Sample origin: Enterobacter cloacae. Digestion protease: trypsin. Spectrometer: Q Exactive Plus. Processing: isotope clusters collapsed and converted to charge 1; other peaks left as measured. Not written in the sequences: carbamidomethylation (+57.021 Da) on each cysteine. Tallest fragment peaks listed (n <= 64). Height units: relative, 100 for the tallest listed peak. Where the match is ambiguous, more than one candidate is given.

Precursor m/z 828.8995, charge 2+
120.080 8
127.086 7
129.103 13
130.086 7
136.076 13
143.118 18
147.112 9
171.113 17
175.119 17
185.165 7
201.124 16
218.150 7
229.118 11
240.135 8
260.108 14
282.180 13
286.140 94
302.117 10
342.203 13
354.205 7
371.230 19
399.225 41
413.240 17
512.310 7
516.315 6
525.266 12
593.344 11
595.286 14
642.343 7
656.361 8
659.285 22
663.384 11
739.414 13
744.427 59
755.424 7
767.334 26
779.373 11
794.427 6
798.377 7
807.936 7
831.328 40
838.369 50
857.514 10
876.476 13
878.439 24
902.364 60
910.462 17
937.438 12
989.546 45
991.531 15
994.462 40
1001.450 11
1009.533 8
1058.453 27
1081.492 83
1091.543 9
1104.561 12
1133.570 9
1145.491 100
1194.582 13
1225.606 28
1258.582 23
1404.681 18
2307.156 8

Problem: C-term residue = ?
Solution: Arginine (R)

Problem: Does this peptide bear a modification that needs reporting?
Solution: Yes: oxidation on M13.

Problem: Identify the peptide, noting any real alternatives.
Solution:
- AVDLLSGVAGDSM(ox)SYR (99%)

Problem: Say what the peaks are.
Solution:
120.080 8 unassigned
127.086 7 unassigned
129.103 13 unassigned
130.086 7 unassigned
136.076 13 Y immonium
143.118 18 a2+
147.112 9 unassigned
171.113 17 b2+
175.119 17 y1+
185.165 7 unassigned
201.124 16 unassigned
218.150 7 unassigned
229.118 11 unassigned
240.135 8 unassigned
260.108 14 unassigned
282.180 13 unassigned
286.140 94 b3+
302.117 10 unassigned
342.203 13 internal DLL
354.205 7 unassigned
371.230 19 a4+
399.225 41 b4+
413.240 17 unassigned
512.310 7 b5+
516.315 6 unassigned
525.266 12 unassigned
593.344 11 unassigned
595.286 14 y5-CH4SO+
642.343 7 unassigned
656.361 8 b7+
659.285 22 y5+
663.384 11 unassigned
739.414 13 unassigned
744.427 59 unassigned
755.424 7 b8+
767.334 26 y7-CH4SO+
779.373 11 unassigned
794.427 6 unassigned
798.377 7 unassigned
807.936 7 unassigned
831.328 40 y7+
838.369 50 y8-CH4SO+
857.514 10 unassigned
876.476 13 unassigned
878.439 24 unassigned
902.364 60 y8+
910.462 17 unassigned
937.438 12 y9-CH4SO+
989.546 45 unassigned
991.531 15 unassigned
994.462 40 y10-CH4SO+
1001.450 11 y9+
1009.533 8 unassigned
1058.453 27 y10+
1081.492 83 y11-CH4SO+
1091.543 9 unassigned
1104.561 12 unassigned
1133.570 9 unassigned
1145.491 100 y11+
1194.582 13 y12-CH4SO+
1225.606 28 unassigned
1258.582 23 y12+
1404.681 18 unassigned
2307.156 8 unassigned